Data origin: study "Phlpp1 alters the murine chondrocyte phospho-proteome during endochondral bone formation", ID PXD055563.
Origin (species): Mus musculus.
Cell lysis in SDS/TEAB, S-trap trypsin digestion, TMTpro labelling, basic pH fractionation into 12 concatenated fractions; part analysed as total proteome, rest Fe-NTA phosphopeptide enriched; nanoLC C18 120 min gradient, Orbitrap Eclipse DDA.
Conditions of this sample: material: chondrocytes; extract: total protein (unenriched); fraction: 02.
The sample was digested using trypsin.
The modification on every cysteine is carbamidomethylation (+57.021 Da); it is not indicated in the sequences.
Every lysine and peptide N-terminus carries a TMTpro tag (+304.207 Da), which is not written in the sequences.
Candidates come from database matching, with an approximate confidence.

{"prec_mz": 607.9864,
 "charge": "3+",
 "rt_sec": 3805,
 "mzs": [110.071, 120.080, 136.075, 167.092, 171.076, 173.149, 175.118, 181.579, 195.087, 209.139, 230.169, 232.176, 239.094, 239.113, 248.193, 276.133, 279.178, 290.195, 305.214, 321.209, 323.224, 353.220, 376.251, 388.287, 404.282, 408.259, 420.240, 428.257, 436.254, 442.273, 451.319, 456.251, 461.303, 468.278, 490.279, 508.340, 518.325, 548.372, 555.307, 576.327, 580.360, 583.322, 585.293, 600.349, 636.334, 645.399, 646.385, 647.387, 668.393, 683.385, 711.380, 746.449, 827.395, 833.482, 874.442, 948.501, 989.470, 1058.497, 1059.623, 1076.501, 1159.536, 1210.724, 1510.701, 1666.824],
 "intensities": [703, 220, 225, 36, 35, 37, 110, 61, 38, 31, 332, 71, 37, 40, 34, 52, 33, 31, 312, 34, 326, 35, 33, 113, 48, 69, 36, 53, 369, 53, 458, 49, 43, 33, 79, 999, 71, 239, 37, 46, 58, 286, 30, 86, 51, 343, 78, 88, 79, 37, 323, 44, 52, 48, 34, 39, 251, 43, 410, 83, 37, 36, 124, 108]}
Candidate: MFQYDSTHGK [99%]
Formula: C69[13C]14H126N16[15N]4O23S; Monoisotopic mass: 1820.9377 Da; Intensity explained: 60%; Bond coverage: 9 of 9; Measured neutral mass: 1820.937 Da; Residues the ladder does not order: none
Assigned peaks:
- Imm-H, 110.07
- Imm-F, 120.08
- Imm-Y, 136.08
- HG-CO internal, 167.09
- HG internal, 195.09
- TH internal, 239.11
- FQ internal, 276.13
- cleaved tag, 305.21
- a1, 408.26
- b1, 436.25
- y1, 451.32
- y2, 508.34
- b2, 583.32
- y3, 645.40
- a3, 683.39
- b3, 711.38
- y4, 746.45
- y5, 833.48
- b4, 874.44
- y6, 948.50
- b5, 989.47
- b6-H2O, 1058.50
- b6, 1076.50
- b7-H2O, 1159.54